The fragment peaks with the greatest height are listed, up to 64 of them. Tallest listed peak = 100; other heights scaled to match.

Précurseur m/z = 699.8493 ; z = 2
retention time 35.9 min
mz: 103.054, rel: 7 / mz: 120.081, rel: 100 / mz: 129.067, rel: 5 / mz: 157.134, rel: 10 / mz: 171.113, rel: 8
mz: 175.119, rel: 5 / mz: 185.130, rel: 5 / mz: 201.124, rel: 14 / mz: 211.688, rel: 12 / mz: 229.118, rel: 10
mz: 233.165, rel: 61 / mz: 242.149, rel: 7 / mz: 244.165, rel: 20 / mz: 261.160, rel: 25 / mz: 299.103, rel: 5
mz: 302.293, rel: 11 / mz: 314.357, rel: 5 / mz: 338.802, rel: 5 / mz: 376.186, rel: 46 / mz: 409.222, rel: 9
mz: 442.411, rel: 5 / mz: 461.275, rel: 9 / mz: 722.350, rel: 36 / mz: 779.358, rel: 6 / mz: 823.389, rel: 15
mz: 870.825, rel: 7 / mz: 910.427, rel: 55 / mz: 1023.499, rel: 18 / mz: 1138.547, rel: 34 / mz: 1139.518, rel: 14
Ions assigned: 175.119 y1, 409.222 y3, 722.350 y6, 823.389 y7, 910.427 y8, 1023.499 y9, 1138.547 y10, 261.160 b2, 376.186 b3, 233.165 a2, 201.124 int. IS, 229.118 int. LD, 120.081 imm F
Proposed peptides:
#1 FLDISTPSEAYR - very high, 99%
Modified residues: none
Chemical formula: C63H95N15O21
Mass error: +1.0 ppm
Measured neutral mass: 1397.684 Da

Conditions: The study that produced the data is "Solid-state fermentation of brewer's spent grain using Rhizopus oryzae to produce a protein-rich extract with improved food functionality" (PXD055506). The study covers Hordeum vulgare and Rhizopus arrhizus. Sample details: treatment: solid-state fermentation with Rhizopus oryzae; material: brewer's spent grain. Proteins were cut into peptides with trypsin. How were the spectra acquired? On Q Exactive HF, using HCD.